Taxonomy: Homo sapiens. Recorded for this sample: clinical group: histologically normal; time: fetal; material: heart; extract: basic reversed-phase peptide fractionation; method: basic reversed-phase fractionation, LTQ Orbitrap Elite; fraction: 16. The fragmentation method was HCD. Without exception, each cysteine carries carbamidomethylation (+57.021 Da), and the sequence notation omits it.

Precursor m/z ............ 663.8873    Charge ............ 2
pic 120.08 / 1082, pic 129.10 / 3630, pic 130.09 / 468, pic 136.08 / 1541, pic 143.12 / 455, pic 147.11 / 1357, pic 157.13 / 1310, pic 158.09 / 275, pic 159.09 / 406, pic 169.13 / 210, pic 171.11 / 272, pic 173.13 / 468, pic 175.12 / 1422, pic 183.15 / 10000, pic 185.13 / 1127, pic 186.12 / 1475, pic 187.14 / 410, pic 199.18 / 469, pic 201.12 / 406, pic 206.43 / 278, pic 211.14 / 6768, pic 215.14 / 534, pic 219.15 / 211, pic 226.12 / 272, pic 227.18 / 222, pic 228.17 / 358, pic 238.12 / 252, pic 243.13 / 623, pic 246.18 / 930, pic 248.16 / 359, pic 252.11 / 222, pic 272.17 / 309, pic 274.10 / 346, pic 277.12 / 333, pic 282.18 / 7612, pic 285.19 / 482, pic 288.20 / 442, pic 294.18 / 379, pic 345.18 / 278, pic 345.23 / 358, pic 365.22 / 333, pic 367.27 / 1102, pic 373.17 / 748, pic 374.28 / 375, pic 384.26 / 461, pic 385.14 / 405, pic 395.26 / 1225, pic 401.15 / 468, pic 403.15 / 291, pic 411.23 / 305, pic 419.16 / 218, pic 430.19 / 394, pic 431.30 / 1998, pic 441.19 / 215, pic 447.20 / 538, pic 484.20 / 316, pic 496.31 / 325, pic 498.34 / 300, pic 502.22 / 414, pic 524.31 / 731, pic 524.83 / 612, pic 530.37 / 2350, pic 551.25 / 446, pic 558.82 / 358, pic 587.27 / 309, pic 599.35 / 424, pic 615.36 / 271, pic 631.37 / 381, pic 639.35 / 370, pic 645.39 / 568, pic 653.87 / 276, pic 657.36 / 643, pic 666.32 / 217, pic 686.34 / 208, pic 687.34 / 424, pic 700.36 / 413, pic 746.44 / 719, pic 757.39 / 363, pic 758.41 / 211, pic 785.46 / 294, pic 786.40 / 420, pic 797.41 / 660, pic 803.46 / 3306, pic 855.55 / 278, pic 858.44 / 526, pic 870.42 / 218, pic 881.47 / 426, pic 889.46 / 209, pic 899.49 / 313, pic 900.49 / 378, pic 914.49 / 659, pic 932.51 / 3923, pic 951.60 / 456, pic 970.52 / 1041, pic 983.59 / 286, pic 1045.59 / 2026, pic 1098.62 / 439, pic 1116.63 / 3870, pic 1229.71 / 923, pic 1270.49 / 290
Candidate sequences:
1) PLALEGTDVGKVK - firm, 99%
Elemental formula: C59H103N15O19; Monoisotopic mass: 1325.7555 Da; Precursor error: +3.5 ppm; Share of listed intensity explained: 71%; Bonds covered: 12 of 12; Protein: Protein unc-45 homolog B (UNC45B, Q8IWX7); Neutral mass: 1325.760 Da; Residues the ladder does not order: none
Ions assigned:
| m/z | ion |
|---|---|
| 129.10 | y1-H2O |
| 130.09 | y1-NH3 |
| 147.11 | y1 |
| 157.13 | LA-CO internal |
| 183.15 | a2 |
| 185.13 | LA internal |
| 186.12 | GK internal |
| 211.14 | b2 |
| 215.14 | LE-CO internal |
| 228.17 | y2-H2O |
| 243.13 | LE internal |
| 246.18 | y2 |
| 274.10 | GTD internal |
| 282.18 | b3 |
| 285.19 | VGK internal |
| 367.27 | a4 |
| 373.17 | GTDV internal |
| 374.28 | y3 |
| 384.26 | VGKV internal |
| 395.26 | b4 |
| 403.15 | EGTD internal |
| 431.30 | y4 |
| 496.31 | a5 |
| 524.31 | b5 |
| 530.37 | y5 |
| 615.36 | y12++ |
| 645.39 | y6 |
| 746.44 | y7 |
| 797.41 | b8 |
| 803.46 | y8 |
| 914.49 | y9-H2O |
| 932.51 | y9 |
| 1045.59 | y10 |
| 1098.62 | y11-H2O |
| 1116.63 | y11 |
| 1229.71 | y12 |